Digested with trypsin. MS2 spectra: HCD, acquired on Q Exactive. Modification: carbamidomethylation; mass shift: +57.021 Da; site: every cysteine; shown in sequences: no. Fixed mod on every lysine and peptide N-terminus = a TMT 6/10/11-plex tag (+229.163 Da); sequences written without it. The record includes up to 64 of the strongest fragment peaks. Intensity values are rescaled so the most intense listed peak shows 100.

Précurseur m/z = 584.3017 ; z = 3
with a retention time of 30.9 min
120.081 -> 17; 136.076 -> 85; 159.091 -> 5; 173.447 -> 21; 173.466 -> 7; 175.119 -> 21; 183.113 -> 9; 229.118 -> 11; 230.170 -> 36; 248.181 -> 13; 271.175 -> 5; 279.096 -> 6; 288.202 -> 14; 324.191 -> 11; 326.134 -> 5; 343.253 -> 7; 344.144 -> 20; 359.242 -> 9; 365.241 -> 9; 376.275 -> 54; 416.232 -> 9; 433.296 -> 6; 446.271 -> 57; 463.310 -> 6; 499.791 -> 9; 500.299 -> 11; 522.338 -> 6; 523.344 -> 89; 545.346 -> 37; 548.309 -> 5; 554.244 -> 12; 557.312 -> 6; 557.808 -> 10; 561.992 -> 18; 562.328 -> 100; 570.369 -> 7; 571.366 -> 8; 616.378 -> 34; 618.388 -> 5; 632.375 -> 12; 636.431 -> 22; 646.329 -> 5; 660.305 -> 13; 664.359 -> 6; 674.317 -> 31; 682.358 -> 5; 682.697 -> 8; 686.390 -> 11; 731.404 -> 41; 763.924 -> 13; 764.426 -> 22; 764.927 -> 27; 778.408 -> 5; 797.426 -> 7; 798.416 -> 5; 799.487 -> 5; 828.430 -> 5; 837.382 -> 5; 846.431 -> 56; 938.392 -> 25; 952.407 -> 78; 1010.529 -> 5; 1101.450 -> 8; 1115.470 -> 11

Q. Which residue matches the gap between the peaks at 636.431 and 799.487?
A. The gap equals 163.056 and corresponds to tyrosine (Y), which has a residue mass of 163.063.

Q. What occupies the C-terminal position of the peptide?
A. K (lysine).

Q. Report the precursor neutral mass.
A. Taking the proton mass 1.00728 off the m/z and then multiplying by 3 gives 1749.883 Da.

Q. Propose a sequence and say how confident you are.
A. ADEEYDYLFK
Match confidence: 99%

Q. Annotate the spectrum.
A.
| m/z | ion |
|---|---|
| 120.081 | immonium F |
| 136.076 | immonium Y |
| 230.170 | intact tag |
| 376.275 | y1+ |
| 416.232 | b2+ |
| 523.344 | y2+ |
| 636.431 | y3+ |
| 674.317 | b4+ |
| 799.487 | y4+ |
| 837.382 | b5+ |
| 952.407 | b6+ |
| 1115.470 | b7+ |

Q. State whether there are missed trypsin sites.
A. No.

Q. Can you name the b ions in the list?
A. b2, b4, b5, b6 and b7.

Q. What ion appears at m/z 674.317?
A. The signal at m/z 674.317 corresponds to b4+, namely the first 4 residues (ADEE), charge 1+.

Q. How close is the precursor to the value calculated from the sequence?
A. The expected m/z is 584.3028, making the error -2.0 ppm.